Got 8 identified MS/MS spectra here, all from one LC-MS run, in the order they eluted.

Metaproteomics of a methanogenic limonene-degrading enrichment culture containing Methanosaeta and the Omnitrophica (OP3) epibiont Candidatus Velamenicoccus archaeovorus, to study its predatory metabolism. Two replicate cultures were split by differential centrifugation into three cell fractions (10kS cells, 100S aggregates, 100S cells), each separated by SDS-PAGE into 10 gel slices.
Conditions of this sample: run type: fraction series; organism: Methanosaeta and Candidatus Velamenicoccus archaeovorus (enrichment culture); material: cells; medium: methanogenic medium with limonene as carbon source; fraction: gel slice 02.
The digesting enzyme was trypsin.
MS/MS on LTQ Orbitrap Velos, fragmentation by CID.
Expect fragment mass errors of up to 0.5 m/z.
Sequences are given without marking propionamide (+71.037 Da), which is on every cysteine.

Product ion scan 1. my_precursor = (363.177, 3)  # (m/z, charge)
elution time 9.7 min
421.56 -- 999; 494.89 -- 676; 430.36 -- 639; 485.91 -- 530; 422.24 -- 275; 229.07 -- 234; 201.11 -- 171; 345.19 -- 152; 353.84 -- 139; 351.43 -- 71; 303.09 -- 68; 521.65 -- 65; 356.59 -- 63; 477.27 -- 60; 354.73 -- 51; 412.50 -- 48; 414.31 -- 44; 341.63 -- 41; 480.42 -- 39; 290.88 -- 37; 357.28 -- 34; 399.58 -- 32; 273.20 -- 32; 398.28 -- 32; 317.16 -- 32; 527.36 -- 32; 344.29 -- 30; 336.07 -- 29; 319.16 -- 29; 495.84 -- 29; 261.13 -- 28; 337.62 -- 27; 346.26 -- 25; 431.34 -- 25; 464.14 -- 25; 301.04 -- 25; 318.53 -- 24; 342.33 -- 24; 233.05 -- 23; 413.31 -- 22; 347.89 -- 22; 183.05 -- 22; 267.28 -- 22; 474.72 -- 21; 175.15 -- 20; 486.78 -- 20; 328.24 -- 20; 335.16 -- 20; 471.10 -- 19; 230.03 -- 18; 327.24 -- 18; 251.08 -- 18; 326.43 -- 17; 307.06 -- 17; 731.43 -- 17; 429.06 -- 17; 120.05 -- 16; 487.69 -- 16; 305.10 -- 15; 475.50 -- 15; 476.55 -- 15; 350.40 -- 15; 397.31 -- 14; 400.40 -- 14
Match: VEQGFEHNK
How sure: almost certain, 99%
Molecular formula: C47H70N14O16
Monoisotopic mass: 1086.5094 Da
Bond coverage: 5 of 8
Precursor neutral mass: 1086.509 Da
Matched peaks:
y2 +NK	261.13
y3 +H	398.28
y4 +E	527.36
y7++ +QGF	430.36
y8++ +E	494.89
b2 +VE	229.07
y7-H2O++	421.56
y8-H2O++	485.91
a2	201.11

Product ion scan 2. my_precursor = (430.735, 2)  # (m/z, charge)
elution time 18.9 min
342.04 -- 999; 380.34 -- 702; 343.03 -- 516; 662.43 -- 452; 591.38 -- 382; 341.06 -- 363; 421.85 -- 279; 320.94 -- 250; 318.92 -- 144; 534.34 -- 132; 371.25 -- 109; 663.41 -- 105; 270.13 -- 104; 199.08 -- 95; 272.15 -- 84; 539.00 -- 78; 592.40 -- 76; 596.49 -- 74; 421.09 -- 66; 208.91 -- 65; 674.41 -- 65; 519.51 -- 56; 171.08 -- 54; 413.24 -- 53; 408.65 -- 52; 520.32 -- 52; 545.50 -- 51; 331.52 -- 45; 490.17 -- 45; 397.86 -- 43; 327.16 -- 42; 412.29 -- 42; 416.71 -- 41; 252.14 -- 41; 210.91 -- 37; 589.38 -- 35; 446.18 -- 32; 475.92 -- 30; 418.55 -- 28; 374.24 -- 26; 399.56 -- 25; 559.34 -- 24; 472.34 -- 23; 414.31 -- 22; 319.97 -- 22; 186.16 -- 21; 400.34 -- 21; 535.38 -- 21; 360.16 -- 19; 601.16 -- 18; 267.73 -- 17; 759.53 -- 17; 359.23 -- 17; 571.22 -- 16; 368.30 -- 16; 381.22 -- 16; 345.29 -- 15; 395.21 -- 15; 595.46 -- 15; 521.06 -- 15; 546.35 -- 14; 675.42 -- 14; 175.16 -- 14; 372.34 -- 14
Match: TPAGYVPR
How sure: almost certain, 99%
Molecular formula: C39H61N11O11
Monoisotopic mass: 859.4552 Da
Bond coverage: 7 of 7
Precursor neutral mass: 859.455 Da
Matched peaks:
y1 +R	175.16
y2 +P	272.15
y3 +V	371.25
y4 +Y	534.34
y5 +G	591.38
y6 +A	662.43
y7++ +P	380.34
b2 +TP	199.08
b3 +A	270.13
b4 +G	327.16
b5 +Y	490.17
b6 +V	589.38
b3-H2O	252.14
a2	171.08
precursor-H2O++	421.85
y3 13C	372.34
y4 13C	535.38
y5 13C	592.40
y6 13C	663.41

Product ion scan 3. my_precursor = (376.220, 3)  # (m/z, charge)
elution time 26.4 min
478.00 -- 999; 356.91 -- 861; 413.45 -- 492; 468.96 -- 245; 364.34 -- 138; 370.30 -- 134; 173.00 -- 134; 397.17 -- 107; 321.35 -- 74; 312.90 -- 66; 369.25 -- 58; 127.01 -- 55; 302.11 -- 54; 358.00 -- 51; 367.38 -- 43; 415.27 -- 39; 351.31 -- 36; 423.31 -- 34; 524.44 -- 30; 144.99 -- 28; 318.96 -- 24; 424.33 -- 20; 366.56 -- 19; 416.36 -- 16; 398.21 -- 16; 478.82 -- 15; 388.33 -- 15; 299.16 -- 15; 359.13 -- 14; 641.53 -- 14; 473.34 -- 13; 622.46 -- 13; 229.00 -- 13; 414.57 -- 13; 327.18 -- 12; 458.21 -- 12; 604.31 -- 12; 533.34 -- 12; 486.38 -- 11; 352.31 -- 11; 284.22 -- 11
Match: GDELAPGVLKK
How sure: almost certain, 99%
Molecular formula: C50H87N13O16
Monoisotopic mass: 1125.6394 Da
Bond coverage: 3 of 10
Precursor neutral mass: 1125.638 Da
Matched peaks:
y7++	356.91
y8++ +L	413.45
y9++ +E	478.00
y9+++	318.96
b2 +GD	173.00
b3 +E	302.11
b4 +L	415.27
y9-H2O++	468.96
b4-H2O	397.17
a2	144.99
b4-H2O 13C	398.21

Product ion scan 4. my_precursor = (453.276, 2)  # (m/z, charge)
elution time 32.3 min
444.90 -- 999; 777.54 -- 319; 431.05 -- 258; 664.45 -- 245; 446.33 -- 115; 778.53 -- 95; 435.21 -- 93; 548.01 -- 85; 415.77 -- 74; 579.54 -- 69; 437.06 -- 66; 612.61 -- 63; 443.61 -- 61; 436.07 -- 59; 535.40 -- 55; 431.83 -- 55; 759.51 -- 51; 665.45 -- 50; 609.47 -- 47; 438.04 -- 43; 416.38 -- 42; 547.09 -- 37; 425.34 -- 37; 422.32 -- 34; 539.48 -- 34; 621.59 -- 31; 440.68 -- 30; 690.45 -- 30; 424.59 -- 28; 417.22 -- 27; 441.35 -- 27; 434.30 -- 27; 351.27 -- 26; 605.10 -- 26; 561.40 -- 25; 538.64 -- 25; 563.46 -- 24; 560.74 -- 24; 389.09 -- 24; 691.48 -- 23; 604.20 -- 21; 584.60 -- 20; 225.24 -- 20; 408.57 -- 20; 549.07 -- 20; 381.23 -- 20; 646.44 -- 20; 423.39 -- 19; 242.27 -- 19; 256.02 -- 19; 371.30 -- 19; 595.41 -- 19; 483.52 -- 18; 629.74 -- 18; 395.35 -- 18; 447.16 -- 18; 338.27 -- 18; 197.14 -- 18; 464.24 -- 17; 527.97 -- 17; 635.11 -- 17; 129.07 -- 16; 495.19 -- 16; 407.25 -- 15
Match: KLEIAGFK
How sure: almost certain, 99%
Molecular formula: C43H72N10O11
Monoisotopic mass: 904.5382 Da
Bond coverage: 5 of 7
Precursor neutral mass: 904.537 Da
Matched peaks:
y3 +GFK	351.27
y4 +A	422.32
y5 +I	535.40
y6 +E	664.45
y7 +L	777.54
y6 13C	665.45
y7 13C	778.53

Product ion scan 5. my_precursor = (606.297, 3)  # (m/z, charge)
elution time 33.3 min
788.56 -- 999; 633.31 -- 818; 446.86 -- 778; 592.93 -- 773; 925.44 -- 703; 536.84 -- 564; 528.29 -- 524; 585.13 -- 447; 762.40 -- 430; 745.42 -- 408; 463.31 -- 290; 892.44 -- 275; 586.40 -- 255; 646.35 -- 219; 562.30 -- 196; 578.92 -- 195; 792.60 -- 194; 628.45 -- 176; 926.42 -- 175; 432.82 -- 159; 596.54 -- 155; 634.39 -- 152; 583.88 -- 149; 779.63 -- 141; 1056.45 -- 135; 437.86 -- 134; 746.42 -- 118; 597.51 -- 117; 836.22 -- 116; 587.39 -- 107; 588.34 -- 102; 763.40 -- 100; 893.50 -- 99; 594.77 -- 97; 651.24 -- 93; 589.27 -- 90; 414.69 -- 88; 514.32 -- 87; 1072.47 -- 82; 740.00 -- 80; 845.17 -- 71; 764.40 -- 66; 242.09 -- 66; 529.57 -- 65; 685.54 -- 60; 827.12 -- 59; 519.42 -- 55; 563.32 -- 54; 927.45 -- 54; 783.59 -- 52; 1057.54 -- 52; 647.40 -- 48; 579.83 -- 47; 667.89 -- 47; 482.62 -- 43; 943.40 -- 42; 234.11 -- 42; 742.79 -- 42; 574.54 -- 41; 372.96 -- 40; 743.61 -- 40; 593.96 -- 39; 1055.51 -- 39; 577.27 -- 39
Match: KLPSGYVM[Oxidation]YEANDVSK
How sure: almost certain, 99%
Molecular formula: C80H125N19O27S
Monoisotopic mass: 1815.8713 Da
Bond coverage: 13 of 15
Precursor neutral mass: 1815.869 Da
Matched peaks:
y2 +SK	234.11
y5 +NDV	562.30
y6 +A	633.31
y7 +E	762.40
y8 +Y	925.44
y8++	463.31
y9 +M[Oxidation]	1072.47
y9++	536.84
y10++ +V	586.40
y11++ +Y	667.89
y13++ +SG	740.00
y14++ +P	788.56
y15++ +L	845.17
b6	646.35
b7 +V	745.42
b8 +M[Oxidation]	892.44
b8++	446.86
b9 +Y	1055.51
b9++	528.29
b10++ +E	592.93
b11++ +A	628.45
b12++ +N	685.54
b13++ +D	742.79
b14++ +V	792.60
y10-H2O++	577.27
b8-H2O++	437.86
b9-H2O++	519.42
b10-H2O++	583.88
b15++ or y15-H2O++	836.22
y5 13C	563.32
y6 13C	634.39
b6 13C	647.40
b7 13C	746.42
y7 13C	763.40
b8 13C	893.50
y8 13C	926.42

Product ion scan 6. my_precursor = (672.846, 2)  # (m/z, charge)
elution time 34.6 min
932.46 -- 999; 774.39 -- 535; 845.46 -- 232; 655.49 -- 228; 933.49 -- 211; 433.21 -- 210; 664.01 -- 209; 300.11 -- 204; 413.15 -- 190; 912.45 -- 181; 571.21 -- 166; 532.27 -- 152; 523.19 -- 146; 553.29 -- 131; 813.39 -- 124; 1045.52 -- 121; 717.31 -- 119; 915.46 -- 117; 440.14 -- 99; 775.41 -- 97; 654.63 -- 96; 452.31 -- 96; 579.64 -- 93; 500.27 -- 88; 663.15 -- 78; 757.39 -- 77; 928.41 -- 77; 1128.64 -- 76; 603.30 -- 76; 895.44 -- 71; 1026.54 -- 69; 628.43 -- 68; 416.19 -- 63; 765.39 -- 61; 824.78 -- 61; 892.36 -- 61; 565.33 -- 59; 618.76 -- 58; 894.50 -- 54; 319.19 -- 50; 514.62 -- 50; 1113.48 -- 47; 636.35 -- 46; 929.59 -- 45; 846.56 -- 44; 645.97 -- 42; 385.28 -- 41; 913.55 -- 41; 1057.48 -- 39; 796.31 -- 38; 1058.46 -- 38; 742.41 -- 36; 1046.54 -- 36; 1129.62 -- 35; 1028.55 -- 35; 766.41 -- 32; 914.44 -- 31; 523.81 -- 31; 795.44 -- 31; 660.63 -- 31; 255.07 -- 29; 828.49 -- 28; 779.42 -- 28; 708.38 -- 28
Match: DALISAGNAVNSGR
How sure: almost certain, 99%
Molecular formula: C54H93N19O21
Monoisotopic mass: 1343.6793 Da
Bond coverage: 10 of 13
Precursor neutral mass: 1343.677 Da
Matched peaks:
y3 +SGR	319.19
y4 +N	433.21
y5 +V	532.27
y6 +A	603.30
y7 +N	717.31
y8 +G	774.39
y9 +A	845.46
y10 +S	932.46
y11 +I	1045.52
y11++	523.19
b3 +DAL	300.11
b4 +I	413.15
b5 +S	500.27
b6 +A	571.21
b7 +G	628.43
b8 +N	742.41
b9 +A	813.39
b10 +V	912.45
b11 +N	1026.54
b12 +S	1113.48
y4-NH3	416.19
y8-NH3	757.39
y10-NH3	915.46
y11-NH3	1028.55
b6-H2O	553.29
b9-H2O	795.44
b9-NH3	796.31
b10-H2O	894.50
b10-NH3	895.44
a4	385.28
precursor-H2O++	664.01
y8 13C	775.41
y9 13C	846.56
b10 13C	913.55
y10 13C	933.49
y11 13C	1046.54

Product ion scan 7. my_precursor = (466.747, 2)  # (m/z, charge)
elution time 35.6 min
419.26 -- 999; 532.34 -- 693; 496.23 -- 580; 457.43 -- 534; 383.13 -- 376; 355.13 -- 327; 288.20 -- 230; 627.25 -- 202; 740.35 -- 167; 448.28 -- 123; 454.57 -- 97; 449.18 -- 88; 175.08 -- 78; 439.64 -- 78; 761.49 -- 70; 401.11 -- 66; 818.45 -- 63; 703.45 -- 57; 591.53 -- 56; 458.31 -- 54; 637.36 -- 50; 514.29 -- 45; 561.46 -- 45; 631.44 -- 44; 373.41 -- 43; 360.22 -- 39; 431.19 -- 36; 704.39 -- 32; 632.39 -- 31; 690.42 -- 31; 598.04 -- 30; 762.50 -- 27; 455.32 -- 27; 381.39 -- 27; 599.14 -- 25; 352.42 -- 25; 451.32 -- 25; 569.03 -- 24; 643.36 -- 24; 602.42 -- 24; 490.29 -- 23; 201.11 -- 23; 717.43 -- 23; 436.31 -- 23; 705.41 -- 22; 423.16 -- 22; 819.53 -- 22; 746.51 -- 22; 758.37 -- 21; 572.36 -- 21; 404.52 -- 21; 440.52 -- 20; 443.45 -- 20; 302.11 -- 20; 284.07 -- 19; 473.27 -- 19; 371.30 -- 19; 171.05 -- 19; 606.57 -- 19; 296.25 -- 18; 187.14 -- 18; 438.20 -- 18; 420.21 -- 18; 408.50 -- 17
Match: EGDVLMIR
How sure: almost certain, 99%
Molecular formula: C39H69N11O13S
Monoisotopic mass: 931.4797 Da
Bond coverage: 6 of 7
Precursor neutral mass: 931.479 Da
Matched peaks:
y1 +R	175.08
y2 +I	288.20
y3 +M	419.26
y4 +L	532.34
y5 +V	631.44
y6 +D	746.51
b3 +EGD	302.11
b4 +V	401.11
b5 +L	514.29
b7 +MI	758.37
b3-H2O	284.07
b4-H2O	383.13
b5-H2O	496.23
b6-H2O	627.25
b7-H2O	740.35
precursor-H2O++	457.43
y3 13C	420.21

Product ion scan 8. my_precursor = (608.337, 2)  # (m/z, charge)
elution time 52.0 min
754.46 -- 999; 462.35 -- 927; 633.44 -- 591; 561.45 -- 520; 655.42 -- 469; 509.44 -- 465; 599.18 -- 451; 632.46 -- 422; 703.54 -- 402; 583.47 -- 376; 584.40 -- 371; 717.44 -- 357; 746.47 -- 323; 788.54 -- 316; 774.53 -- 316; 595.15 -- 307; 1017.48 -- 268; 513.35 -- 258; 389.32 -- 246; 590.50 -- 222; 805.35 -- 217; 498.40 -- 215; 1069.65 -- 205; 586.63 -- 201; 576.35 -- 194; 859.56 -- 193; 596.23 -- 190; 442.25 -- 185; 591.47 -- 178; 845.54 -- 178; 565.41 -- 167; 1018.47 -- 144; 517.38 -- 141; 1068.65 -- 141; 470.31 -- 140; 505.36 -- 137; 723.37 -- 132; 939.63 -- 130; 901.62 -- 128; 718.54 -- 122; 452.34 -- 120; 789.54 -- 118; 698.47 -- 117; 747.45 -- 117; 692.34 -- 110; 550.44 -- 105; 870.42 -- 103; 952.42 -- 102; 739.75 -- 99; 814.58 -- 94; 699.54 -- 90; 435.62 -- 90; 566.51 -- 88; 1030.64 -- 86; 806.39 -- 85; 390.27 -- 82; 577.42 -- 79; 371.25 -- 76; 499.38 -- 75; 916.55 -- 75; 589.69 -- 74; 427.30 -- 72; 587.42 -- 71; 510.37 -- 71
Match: DIAAAAAAVPAFK
How sure: almost certain, 99%
Molecular formula: C56H90N14O16
Monoisotopic mass: 1214.6659 Da
Bond coverage: 8 of 12
Precursor neutral mass: 1214.659 Da
Matched peaks:
y4	462.35
y5 +V	561.45
y6 +A	632.46
y7 +A	703.54
y8 +A	774.53
y9 +A	845.54
y10 +A	916.55
b4	371.25
b5 +A	442.25
b6 +A	513.35
b8 +AA	655.42
b9 +V	754.46
b12 +PAF	1069.65
precursor-H2O++	599.18